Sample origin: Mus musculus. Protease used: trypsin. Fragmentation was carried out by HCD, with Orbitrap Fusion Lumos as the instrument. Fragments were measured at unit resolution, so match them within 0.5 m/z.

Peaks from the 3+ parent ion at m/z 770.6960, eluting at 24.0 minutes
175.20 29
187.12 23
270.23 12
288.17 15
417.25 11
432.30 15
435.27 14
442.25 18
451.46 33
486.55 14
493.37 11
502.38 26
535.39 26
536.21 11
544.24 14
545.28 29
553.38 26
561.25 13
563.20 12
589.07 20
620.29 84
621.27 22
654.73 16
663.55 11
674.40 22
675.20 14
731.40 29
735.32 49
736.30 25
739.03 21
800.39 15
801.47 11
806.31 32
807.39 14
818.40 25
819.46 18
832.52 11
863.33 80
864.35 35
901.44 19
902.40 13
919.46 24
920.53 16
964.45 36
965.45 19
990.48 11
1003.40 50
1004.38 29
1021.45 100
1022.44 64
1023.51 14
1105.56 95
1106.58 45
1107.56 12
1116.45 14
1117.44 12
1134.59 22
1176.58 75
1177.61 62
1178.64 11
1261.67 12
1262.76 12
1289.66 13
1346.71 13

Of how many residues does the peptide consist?
Its length is 22 residues.

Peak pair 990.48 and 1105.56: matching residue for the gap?
The two peaks differ by 115.08; this matches aspartate (D), residue mass 115.03.

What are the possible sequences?
RLFQEGSTADALGTGADGQMER 0.99

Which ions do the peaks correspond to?
175.20 -> y1; 270.23 -> b2; 417.25 -> b3; 432.30 -> y8(2+); 435.27 -> y3; 545.28 -> b4 or y4-18; 553.38 -> b10(2+); 563.20 -> y4; 589.07 -> b11(2+); 620.29 -> y5; 621.27 -> y5+i; 674.40 -> b5; 731.40 -> b6; 735.32 -> y6; 736.30 -> y6+i; 800.39 -> b7-18; 806.31 -> y7; 807.39 -> y7+i; 818.40 -> b7; 863.33 -> y8; 864.35 -> y8+i; 901.44 -> b8-18; 919.46 -> b8; 920.53 -> b8+i; 964.45 -> y9; 965.45 -> y9+i; 990.48 -> b9; 1021.45 -> y10; 1022.44 -> y10+i; 1105.56 -> b10; 1106.58 -> b10+i; 1134.59 -> y11; 1176.58 -> b11; 1177.61 -> b11+i; 1289.66 -> b12; 1346.71 -> b13

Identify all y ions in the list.
y1, y3, y4, y5, y6, y7, y8, y9, y10 and y11.

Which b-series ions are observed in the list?
b2, b3, b5, b6, b7, b8, b9, b10, b11, b12 and b13.